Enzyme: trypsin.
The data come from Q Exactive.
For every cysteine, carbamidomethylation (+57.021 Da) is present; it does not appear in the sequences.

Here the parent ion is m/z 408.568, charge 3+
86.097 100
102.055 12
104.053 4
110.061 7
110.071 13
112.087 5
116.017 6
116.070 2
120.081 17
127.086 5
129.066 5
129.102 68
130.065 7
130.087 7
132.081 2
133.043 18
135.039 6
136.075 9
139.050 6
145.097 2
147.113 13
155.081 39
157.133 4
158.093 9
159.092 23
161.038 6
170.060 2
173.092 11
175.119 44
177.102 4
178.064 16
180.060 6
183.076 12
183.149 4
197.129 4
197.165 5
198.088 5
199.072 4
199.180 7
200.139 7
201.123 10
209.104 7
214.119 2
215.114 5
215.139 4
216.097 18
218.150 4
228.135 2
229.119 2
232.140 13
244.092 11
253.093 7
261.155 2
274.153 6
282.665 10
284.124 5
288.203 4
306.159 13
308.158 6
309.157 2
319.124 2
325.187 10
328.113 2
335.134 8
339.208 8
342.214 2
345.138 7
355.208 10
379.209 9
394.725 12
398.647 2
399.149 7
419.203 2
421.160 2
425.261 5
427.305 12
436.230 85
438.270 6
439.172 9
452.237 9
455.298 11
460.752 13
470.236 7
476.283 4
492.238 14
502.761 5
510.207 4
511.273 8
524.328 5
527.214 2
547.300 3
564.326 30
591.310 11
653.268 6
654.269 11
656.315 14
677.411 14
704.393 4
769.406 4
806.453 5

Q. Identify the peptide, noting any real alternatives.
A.
* KVNIIWDHAK 0.99

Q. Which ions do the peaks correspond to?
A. 86.097 -> imm. L/I | 110.071 -> imm. H | 129.102 -> y1-18 | 130.087 -> y1-17 | 147.113 -> y1 | 159.092 -> imm. W | 200.139 -> y2-18 | 201.123 -> y2-17 | 218.150 -> y2 | 325.187 -> b3-17 | 342.214 -> b3 | 355.208 -> y3 | 427.305 -> a4 | 438.270 -> b4-17 | 439.172 -> internal WDH | 455.298 -> b4 | 470.236 -> y4 | 510.207 -> internal WDHA | 656.315 -> y5 | 769.406 -> y6
Apparently also in the isolation window: EATNELKGFGR/3 at m/z 407.88, with 175.119 -> y1 | 232.140 -> y2 | 379.209 -> y3 | 436.230 -> y4 | 564.326 -> y5 | 677.411 -> y6 | 806.453 -> y7